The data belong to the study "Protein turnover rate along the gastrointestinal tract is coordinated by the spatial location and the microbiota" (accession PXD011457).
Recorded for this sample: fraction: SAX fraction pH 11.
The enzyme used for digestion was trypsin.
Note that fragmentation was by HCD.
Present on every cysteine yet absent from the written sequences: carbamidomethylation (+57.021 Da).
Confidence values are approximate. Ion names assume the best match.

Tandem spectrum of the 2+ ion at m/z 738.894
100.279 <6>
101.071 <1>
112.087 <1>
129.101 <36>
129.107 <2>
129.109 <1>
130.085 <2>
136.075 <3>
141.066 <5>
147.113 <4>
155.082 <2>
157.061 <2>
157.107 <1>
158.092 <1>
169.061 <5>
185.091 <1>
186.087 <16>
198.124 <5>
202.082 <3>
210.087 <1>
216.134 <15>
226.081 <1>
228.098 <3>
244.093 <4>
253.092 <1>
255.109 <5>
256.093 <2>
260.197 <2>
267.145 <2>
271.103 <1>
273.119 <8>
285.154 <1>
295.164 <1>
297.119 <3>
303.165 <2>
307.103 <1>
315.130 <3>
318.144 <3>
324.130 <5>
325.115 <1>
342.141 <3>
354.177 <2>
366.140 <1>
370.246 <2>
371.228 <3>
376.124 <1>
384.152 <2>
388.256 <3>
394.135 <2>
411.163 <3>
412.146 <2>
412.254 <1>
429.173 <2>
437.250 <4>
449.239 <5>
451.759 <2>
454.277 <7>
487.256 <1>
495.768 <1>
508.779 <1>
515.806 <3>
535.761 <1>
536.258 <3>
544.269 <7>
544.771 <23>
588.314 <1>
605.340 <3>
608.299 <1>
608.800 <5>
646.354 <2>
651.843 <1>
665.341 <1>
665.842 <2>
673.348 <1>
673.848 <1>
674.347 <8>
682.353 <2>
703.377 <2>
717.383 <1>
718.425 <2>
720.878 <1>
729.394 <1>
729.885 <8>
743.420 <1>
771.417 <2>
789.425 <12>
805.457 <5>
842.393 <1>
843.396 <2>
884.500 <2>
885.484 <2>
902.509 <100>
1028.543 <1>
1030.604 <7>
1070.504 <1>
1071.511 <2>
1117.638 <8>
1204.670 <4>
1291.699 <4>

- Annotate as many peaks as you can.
  295.164 = y2 +YI | 449.239 = y4 +PG | 605.340 = y5 +R | 718.425 = y6 +L | 805.457 = y7 +S | 902.509 = y8 +P | 451.759 = y8++ | 1030.604 = y9 +K | 515.806 = y9++ | 1117.638 = y10 +S | 1204.670 = y11 +S | 1291.699 = y12 +S | 646.354 = y12++ | 703.377 = y13++ +N | 186.087 = b2 +AN | 273.119 = b3 +S | 1028.543 = b10 | 673.348 = b13++ +PGY | 588.314 = y5-NH3 | 884.500 = y8-H2O | 885.484 = y8-NH3 | 169.061 = b2-NH3 | 255.109 = b3-H2O | 256.093 = b3-NH3 | 342.141 = b4-H2O | 429.173 = b5-H2O | 158.092 = a2 | 729.885 = parent-H2O++ | 155.082 = internal-PG | 185.091 = internal-PS | 198.124 = internal-SK-H2O | 202.082 = internal-NS | 216.134 = internal-SK | 285.154 = internal-SSK-H2O | 303.165 = internal-SSK | 318.144 = internal-PGY | 454.277 = internal-PSLR | 112.087 = Imm-R-NH3 | 136.075 = Imm-Y | 673.848 = b13++ isotope

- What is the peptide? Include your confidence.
  ANSSSKPSLRPGYI - 0.99

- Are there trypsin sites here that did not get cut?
  No missed sites.

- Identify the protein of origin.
  Gasdermin-C2 (Gsdmc2, Q2KHK6), residues 467 to 480.

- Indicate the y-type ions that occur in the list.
  y2, y4, y5, y6, y7, y8, y9, y10, y11, y12 and y13.

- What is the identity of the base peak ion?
  That peak, m/z 902.509, is y8: the last 8 residues (PSLRPGYI), charge 1+.